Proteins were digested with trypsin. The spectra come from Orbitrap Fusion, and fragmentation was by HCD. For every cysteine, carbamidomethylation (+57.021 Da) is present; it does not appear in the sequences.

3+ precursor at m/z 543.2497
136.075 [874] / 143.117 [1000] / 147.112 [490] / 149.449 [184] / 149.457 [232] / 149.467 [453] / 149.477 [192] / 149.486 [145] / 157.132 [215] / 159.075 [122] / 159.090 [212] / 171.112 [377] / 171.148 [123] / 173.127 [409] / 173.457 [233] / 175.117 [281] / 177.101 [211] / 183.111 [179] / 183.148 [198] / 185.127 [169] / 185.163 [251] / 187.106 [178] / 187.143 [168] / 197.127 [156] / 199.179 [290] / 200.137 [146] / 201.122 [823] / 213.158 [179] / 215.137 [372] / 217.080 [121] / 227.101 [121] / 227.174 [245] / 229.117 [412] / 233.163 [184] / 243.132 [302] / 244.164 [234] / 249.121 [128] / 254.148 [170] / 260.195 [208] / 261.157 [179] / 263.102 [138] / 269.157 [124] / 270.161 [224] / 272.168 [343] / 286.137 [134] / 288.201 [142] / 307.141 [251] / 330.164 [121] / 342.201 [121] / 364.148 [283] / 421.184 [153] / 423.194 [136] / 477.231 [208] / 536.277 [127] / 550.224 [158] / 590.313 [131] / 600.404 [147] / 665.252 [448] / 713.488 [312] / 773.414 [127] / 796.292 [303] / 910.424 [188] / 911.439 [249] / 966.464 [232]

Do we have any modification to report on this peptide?
No, none to report.

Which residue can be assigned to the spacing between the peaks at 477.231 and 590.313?
Between the peaks lies a gap of 113.082, matching leucine or isoleucine (L/I), for which the residue mass is 113.084.

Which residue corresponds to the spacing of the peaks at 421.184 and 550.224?
The residue mass of glutamate (E) is 129.043, which matches the gap of 129.040.

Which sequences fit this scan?
1) FTDLLLEMDENCK (near certain, 99%)

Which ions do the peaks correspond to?
y1 at 147.112 | b2 at 249.121 | y2 at 307.141 | b3 at 364.148 | y3 at 421.184 | b4 at 477.231 | y4 at 550.224 | b5 at 590.313 | y5 at 665.252 | y6 at 796.292

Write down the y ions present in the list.
y1, y2, y3, y4, y5 and y6.

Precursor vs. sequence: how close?
By calculation the m/z is 543.2496, which means an error of +0.2 ppm.

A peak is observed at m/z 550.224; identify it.
m/z 550.224 represents y4, namely the last 4 residues (ENCK), charge 1+.

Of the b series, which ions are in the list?
b2, b3, b4 and b5.